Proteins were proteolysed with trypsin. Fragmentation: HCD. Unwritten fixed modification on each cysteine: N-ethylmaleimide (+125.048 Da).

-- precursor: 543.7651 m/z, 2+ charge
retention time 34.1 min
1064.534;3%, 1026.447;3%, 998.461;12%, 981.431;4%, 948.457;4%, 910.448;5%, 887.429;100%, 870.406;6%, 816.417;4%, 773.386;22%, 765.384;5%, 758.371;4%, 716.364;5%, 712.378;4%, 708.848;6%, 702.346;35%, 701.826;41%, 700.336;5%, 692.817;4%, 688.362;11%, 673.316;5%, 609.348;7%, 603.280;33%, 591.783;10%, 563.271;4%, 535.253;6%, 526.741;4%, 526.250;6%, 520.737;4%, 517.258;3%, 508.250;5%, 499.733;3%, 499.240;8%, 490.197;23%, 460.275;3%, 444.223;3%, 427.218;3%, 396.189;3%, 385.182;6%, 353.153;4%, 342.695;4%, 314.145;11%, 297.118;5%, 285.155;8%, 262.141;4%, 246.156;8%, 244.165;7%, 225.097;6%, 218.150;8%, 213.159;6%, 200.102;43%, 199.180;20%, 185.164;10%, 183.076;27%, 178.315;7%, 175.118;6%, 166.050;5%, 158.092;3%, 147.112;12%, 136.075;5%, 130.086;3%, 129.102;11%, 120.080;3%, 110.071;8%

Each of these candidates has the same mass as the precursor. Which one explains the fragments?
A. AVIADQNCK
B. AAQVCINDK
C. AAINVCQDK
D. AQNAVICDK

Choice D, AQNAVICDK.

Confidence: secure, 99%
Marked peaks: y1 = 147.112 | y2 = 262.141 | y3 = 490.197 | y4 = 603.280 | y5 = 702.346 | y6 = 773.386 | y7 = 887.429 | y7²⁺ = 444.223 | y8²⁺ = 508.250 | b2 = 200.102 | b3 = 314.145 | b4 = 385.182 | y1-H2O = 129.102 | y1-NH3 = 130.086 | y7-NH3 = 870.406 | y8-NH3 = 998.461 | y8-H2O²⁺ = 499.240 | y8-NH3²⁺ = 499.733 | b2-NH3 = 183.076 | b3-NH3 = 297.118 | parent-NH3²⁺ = 535.253 | int. VI-CO = 185.164 | int. VI = 213.159 | int. NAV = 285.155